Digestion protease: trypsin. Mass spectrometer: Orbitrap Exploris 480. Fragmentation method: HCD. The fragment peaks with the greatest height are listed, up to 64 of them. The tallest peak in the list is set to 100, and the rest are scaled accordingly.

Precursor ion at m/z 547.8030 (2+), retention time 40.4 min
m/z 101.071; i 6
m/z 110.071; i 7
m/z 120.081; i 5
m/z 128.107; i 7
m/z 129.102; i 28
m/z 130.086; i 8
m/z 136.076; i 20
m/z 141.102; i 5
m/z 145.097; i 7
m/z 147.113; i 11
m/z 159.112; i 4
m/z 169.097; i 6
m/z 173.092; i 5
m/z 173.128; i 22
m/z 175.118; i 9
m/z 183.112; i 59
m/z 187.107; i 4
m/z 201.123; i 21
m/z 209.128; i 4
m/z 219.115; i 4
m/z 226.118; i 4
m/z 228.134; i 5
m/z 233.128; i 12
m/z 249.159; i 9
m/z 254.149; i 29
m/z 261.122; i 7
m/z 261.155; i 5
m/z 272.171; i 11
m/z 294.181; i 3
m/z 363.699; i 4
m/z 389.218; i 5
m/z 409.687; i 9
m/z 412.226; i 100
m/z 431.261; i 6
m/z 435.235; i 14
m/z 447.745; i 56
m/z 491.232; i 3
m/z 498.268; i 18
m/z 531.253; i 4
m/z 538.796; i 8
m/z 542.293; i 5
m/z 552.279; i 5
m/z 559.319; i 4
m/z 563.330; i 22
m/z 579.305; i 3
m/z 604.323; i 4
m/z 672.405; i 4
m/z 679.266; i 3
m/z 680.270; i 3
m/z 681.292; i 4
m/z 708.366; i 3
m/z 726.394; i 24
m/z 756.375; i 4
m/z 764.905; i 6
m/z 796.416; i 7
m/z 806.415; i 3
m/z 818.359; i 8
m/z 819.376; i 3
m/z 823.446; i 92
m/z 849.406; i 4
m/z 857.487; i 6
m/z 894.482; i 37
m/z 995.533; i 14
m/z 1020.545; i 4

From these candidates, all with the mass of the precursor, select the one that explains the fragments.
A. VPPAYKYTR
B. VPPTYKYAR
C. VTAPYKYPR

Best fit: C
Count of matched b and y ions: 4 for A, 4 for B and 11 for C.

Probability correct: 0.99
What each peak is: 175.118 y(1) | 272.171 y(2) | 435.235 y(3) | 563.330 y(4) | 726.394 y(5) | 363.699 y(5)++ | 894.482 y(7) | 447.745 y(7)++ | 995.533 y(8) | 498.268 y(8)++ | 201.123 b(2) | 183.112 b(2)-H2O | 254.149 b(3)-H2O | 806.415 b(7)-NH3 | 173.128 a(2) | 538.796 p-H2O++ | 141.102 internal AP-CO | 145.097 internal TA-CO | 169.097 internal AP | 173.092 internal TA | 233.128 internal PY-CO | 261.122 internal PY | 389.218 internal PYK | 552.279 internal PYKY | 136.076 immonium Y
Looks chimeric with: LNEKHYGQLQGLNK/3 at m/z 547.96, with 147.113 y(1) | 228.134 b(2) | 261.155 y(2) | 431.261 y(4) | 559.319 y(5) | 672.405 y(6) | 857.487 y(8) | 1020.545 y(9)